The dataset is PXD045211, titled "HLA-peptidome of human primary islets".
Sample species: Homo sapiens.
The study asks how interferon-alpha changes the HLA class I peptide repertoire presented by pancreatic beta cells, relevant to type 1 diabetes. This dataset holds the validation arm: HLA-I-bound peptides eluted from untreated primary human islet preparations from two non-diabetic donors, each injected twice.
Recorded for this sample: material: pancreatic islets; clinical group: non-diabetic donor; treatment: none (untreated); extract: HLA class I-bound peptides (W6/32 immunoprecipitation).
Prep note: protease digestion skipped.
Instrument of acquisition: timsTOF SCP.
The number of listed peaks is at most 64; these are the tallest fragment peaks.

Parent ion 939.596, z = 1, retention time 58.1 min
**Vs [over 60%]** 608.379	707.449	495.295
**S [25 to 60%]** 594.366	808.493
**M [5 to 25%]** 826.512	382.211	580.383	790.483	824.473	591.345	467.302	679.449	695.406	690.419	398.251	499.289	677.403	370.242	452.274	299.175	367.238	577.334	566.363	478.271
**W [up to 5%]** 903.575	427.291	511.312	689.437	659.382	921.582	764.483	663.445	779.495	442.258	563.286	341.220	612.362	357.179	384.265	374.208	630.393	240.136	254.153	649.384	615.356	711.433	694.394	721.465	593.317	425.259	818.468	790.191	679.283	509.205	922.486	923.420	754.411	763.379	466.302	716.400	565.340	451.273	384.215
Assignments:
- 630.393: y6+
- 826.512: y8+
- 367.238: b4+
- 495.295: b5+
- 608.379: b6+
- 707.449: b7+
- 808.493: b8+
- 427.291: y4-H2O+
- 612.362: y6-H2O+
- 711.433: y7-H2O+
- 478.271: b5-NH3+
- 591.345: b6-NH3+
- 689.437: b7-H2O+
- 690.419: b7-NH3+
- 790.483: b8-H2O+
- 467.302: a5+
- 580.383: a6+
- 679.449: a7+
- 921.582: precursor-H2O+
- 254.153: int. PVG
- 299.175: int. GQI
- 341.220: int. QIV
- 382.211: int. PVGQ
- 594.366: int. PVGQIV
Peptide call: IPVGQIVTI (very strong, 99%)
Calculated monoisotopic mass: 938.5801 Da
Matched intensity: 77%
Backbone bonds with an ion: 7 of 8
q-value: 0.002
Protein match: E3 ubiquitin-protein ligase listerin (LTN1, O94822)
Order not fixed by the main ion series: P2-V3